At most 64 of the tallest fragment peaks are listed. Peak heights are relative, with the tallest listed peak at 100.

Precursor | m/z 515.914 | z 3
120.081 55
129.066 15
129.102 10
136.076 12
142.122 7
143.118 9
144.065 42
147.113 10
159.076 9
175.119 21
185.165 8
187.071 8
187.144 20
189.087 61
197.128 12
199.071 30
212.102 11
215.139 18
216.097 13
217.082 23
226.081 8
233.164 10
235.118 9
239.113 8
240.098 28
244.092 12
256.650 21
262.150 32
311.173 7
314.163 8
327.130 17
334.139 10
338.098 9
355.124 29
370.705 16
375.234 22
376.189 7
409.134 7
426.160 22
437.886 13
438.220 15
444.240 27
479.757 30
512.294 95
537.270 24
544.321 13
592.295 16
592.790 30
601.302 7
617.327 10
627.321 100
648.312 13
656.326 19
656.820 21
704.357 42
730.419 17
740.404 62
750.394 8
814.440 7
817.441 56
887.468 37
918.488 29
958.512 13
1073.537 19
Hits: {"DTQQDAFIDHLSR": "99%"}
Formula: C65H100N20O24; Backbone bonds with an ion: 11 of 12; Order taken from the database: D1-T2
Interpreted peaks:
- 175.12: y1+
- 262.15: y2+
- 375.23: y3+
- 512.29: y4+
- 256.65: y4++
- 627.32: y5+
- 314.16: y5++
- 740.40: y6+
- 370.71: y6++
- 887.47: y7+
- 444.24: y7++
- 958.51: y8+
- 479.76: y8++
- 1073.54: y9+
- 537.27: y9++
- 601.30: y10++
- 217.08: b2+
- 592.30: y10-H2O++
- 592.79: y10-NH3++
- 656.33: y11-H2O++
- 656.82: y11-NH3++
- 199.07: b2-H2O+
- 327.13: b3-H2O+
- 189.09: a2+
- 159.08: int DA-CO
- 187.07: int DA
- 216.10: int QD-CO
- 244.09: int QD
- 334.14: int DAF
- 376.19: int FID
- 120.08: imm(F)

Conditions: Cleavage enzyme: trypsin. The experiment used Orbitrap Fusion as its mass spectrometer.